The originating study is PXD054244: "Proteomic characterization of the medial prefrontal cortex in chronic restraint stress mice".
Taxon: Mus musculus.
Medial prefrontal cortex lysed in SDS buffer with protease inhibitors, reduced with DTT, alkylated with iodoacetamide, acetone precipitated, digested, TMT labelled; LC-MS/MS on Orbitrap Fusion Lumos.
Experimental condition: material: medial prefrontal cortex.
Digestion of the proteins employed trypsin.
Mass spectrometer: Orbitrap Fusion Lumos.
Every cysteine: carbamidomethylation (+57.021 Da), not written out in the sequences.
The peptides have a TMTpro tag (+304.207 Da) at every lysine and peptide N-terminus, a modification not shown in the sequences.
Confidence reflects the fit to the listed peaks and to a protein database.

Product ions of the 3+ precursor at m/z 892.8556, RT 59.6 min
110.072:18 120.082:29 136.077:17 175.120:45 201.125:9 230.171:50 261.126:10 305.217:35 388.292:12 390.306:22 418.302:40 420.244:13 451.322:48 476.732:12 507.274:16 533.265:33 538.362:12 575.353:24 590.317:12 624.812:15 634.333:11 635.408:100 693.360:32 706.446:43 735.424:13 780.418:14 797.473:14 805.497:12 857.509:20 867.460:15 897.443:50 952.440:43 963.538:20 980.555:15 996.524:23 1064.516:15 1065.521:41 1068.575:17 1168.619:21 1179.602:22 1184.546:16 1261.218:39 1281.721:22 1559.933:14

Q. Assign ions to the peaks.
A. 175.120 y1, 575.353 y5, 867.460 y7, 980.555 y8, 1168.619 y10, 1281.721 y11, 857.509 y12++, 418.302 b1, 735.424 b4, 963.538 b6, 805.497 b9++, 390.306 a1, 136.077 imm. Y, 305.217 intact tag

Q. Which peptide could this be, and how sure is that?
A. {"LTSELDKLTSLYESLSLR": "high, 99%"}

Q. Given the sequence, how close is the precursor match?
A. With a calculated m/z of 892.8487, the error comes to +7.7 ppm.

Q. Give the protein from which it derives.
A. Serine/threonine-protein kinase MRCK alpha (Cdc42bpa, Q3UU96), residues 779 to 796.

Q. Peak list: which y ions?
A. y1, y5, y7, y8, y10, y11 and y12.

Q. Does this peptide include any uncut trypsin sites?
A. 1 (after K7).